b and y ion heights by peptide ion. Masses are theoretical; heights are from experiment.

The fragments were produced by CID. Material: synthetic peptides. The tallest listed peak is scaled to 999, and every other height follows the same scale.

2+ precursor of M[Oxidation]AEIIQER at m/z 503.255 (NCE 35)
175.1190 90 y1
219.0798 390 b2
273.1557 20 y4²⁺
304.1616 210 y2
329.6978 70 y5²⁺
348.1224 629 b3
394.2191 30 y6²⁺
429.7376 80 y7²⁺
432.2201 589 y3
461.2065 539 b4
545.3042 999 y4
574.2905 270 b5
658.3882 949 y5
702.3491 110 b6
787.4308 699 y6
831.3917 50 b7
858.4680 80 y7

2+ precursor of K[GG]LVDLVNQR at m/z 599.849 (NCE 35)
303.1775 60 y2
356.2292 310 b2
417.2205 410 y3
455.2976 599 b3
516.2889 260 y4
570.3246 180 b4
629.3729 360 y5
683.4086 150 b5
744.3999 789 y6
782.4771 280 b6
843.4683 999 y7
896.5200 50 b7
956.5524 60 y8
1024.5786 40 b8

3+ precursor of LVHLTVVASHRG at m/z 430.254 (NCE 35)
185.1033 500 y3²⁺
213.1598 139 b2
228.6193 128 y4²⁺
264.1379 70 y5²⁺
313.6721 709 y6²⁺
332.2130 23 b6²⁺
350.2187 139 b3
363.2063 58 y7²⁺
369.1993 58 y3
381.7473 81 b7²⁺
413.7301 46 y8²⁺
417.2658 35 b8²⁺
456.2314 163 y4
463.3027 12 b4
470.2722 174 y9²⁺
527.2685 244 y5
529.3113 93 b10²⁺
538.8016 999 y10²⁺
564.3504 46 b5
588.3358 70 y11²⁺
626.3369 58 y6
663.4188 93 b6
725.4053 12 y7
762.4872 23 b7
826.4530 35 y8

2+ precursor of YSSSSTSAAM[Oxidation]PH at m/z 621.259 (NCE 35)
251.1026 190 b2
253.1295 290 y2
315.1392 10 y6²⁺
338.1347 30 b3
365.6631 40 y7²⁺
400.1649 440 y3
409.1791 30 y8²⁺
425.1667 60 b4
471.2020 519 y4
496.2111 150 y10²⁺
512.1987 150 b5
539.7271 210 y11²⁺
542.2391 779 y5
613.2464 999 b6
629.2712 220 y6
700.2784 40 b7
730.3188 420 y7
771.3156 200 b8
817.3509 230 y8
842.3527 260 b9
904.3829 220 y9
989.3881 240 b10
991.4149 380 y10
1078.4470 30 y11
1086.4408 160 b11

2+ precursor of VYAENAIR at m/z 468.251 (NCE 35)
175.1190 40 y1
263.1390 280 b2
288.2030 40 y2
334.1761 60 b3
337.1850 10 y6²⁺
359.2401 20 y3
418.7167 50 y7²⁺
473.2831 30 y4
577.2617 10 b5
602.3256 140 y5
648.2988 20 b6
673.3628 999 y6
761.3828 20 b7
836.4261 70 y7